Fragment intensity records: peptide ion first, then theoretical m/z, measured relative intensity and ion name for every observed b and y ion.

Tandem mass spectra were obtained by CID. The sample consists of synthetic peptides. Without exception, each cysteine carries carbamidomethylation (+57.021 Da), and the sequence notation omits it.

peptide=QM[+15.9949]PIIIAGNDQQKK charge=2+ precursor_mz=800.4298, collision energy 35
(1471.79, 1) y13
(1453.75, 1) b13
(1325.65, 19) b12
(1324.76, 39) y12
(1227.71, 1) y11
(1197.59, 1) b11
(1114.62, 18) y10
(1069.53, 5) b10
(1001.54, 41) y9
(954.51, 1) b9
(888.45, 42) y8
(840.46, 1) b8
(817.42, 25) y7
(783.44, 28) b7
(760.39, 100) y6
(736.40, 27) y13(2+)
(727.38, 14) b13(2+)
(712.41, 7) b6
(662.88, 48) y12(2+)
(646.35, 3) y5
(614.36, 2) y11(2+)
(599.32, 5) b5
(557.81, 6) y10(2+)
(531.32, 10) y4
(501.27, 1) y9(2+)
(486.24, 3) b4
(444.73, 1) y8(2+)
(409.21, 1) y7(2+)
(403.27, 1) y3
(373.15, 1) b3
(276.10, 6) b2
(275.21, 2) y2

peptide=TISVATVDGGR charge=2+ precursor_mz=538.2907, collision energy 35
(974.53, 1) y10
(901.46, 1) b10
(861.44, 100) y9
(844.44, 3) b9
(787.42, 5) b8
(774.41, 11) y8
(675.34, 42) y7
(672.39, 4) b7
(604.30, 30) y6
(573.32, 5) b6
(503.26, 15) y5
(487.77, 1) y10(2+)
(472.28, 10) b5
(431.22, 7) y9(2+)
(404.19, 22) y4
(401.24, 5) b4
(338.17, 1) y7(2+)
(302.17, 6) b3
(289.16, 7) y3
(252.13, 1) y5(2+)
(232.14, 1) y2
(215.14, 23) b2
(175.12, 2) y1

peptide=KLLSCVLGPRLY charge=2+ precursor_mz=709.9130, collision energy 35
(1290.72, 28) y11
(1237.74, 1) b11
(1177.64, 57) y10
(1124.66, 1) b10
(1064.56, 57) y9
(977.52, 24) y8
(968.56, 2) b9
(871.51, 15) b8
(817.49, 18) y7
(814.49, 36) b7
(718.42, 39) y6
(701.40, 27) b6
(645.87, 3) y11(2+)
(619.38, 17) b11(2+)
(605.34, 100) y5
(602.33, 5) b5
(589.32, 1) y10(2+)
(562.83, 21) b10(2+)
(548.32, 29) y4
(532.78, 1) y9(2+)
(489.27, 1) y8(2+)
(451.27, 1) y3
(442.30, 6) b4
(436.26, 1) b8(2+)
(409.25, 1) y7(2+)
(359.72, 1) y6(2+)
(355.27, 6) b3
(351.20, 1) b6(2+)
(295.17, 1) y2
(242.19, 3) b2